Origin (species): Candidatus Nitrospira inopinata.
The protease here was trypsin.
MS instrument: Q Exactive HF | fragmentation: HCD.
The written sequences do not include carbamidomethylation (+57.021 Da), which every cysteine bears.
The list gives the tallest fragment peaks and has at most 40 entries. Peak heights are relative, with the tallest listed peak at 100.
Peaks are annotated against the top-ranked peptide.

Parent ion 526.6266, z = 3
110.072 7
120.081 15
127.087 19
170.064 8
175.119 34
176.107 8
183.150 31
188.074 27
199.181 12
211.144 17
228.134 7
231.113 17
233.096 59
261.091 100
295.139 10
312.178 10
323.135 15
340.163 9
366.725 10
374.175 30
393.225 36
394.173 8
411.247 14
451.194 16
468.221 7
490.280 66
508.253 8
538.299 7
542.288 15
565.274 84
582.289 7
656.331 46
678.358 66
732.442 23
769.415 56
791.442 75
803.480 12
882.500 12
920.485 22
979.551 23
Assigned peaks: y1 +R at 175.119, y2 +H at 312.178, y3 +V at 411.247, y4 +M at 542.288, y5 +N at 656.331, y6 +L at 769.415, y7 +I at 882.500, y8 +P at 979.551, y8^2+ at 490.280, b3-H2O at 340.163, b5-H2O at 468.221, b6-NH3 at 582.289, b7-H2O at 678.358, b8-H2O at 791.442, LP-CO internal at 183.150, LP internal at 211.144, LN internal at 228.134, imm H at 110.072
Proposed peptide: [Carbamyl]-EGKAGLPILNMVHR
Match confidence: likely
Runners-up: EGK[Carbamyl]AGLPILNMVHR (long shot)
The doubt is over which residue is modified.
Precursor neutral mass: 1576.858 Da